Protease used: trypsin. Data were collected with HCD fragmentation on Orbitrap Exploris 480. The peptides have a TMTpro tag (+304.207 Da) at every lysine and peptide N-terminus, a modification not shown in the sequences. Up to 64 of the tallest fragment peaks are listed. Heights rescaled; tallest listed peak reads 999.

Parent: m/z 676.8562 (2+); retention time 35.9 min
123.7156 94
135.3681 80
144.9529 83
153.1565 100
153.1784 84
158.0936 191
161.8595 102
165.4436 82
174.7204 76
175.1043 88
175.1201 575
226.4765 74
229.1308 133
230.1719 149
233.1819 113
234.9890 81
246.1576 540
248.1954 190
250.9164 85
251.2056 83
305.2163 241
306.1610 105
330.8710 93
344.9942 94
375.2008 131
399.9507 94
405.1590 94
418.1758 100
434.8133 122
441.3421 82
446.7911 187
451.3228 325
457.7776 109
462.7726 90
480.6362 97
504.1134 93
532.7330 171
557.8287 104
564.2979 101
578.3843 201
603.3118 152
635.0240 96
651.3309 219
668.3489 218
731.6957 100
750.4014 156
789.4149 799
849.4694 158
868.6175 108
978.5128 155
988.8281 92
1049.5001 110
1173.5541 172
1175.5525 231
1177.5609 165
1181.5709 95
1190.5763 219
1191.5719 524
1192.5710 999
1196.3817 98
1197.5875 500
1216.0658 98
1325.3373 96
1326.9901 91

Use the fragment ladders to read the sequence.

Neutral mass 1351.698 Da (precursor m/z 676.8562, 2+).

The y series goes from the C-terminus, and its starting value is water plus a proton (19.018):
y1 175.1201: +156.1023 = R
y2 246.1576: +71.0375 = A
y3 375.2008: +129.0432 = E
y5 603.3118: +228.1110 = a gap consistent with D + L/I, or E + V, or M + P
y7 789.4149: +186.1031 = a gap consistent with S + V
Gap between the last y ion and the whole peptide (MH+): 563.29 = a gap consistent with M + Q, after taking off the terminal +304.21

For the b series, read from the N-terminus and start from a proton (1.007):
b(n) 564.2979: +563.2906 = a gap consistent with M + Q, after taking off the terminal +304.21
b(n) 651.3309: +87.0330 = S
b(n) 750.4014: +99.0705 = V
b(n) 849.4694: +99.0680 = V
b(n) 978.5128: +129.0434 = E
Delta mass, final b ion to full peptide (MH+ minus water): 356.18 = a gap, left open

Combined: [563.2906 Da]SVVEEAR. These steps give only the mass of each gap.

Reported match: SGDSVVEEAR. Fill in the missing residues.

Gap 563.2906 -> (tmtpro)-SGD (563.288)
Whole peptide: calculated 1351.690 Da, measured 1351.698.

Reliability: near certain
Peak annotations: 175.12 y1, 246.16 y2, 375.20 y3, 603.31 y5, 789.41 y7, 564.30 b3, 651.33 b4, 750.40 b5, 849.47 b6, 978.51 b7, 158.09 y1-NH3, 229.13 y2-NH3, 668.35 precursor-NH3²⁺, 305.22 whole tag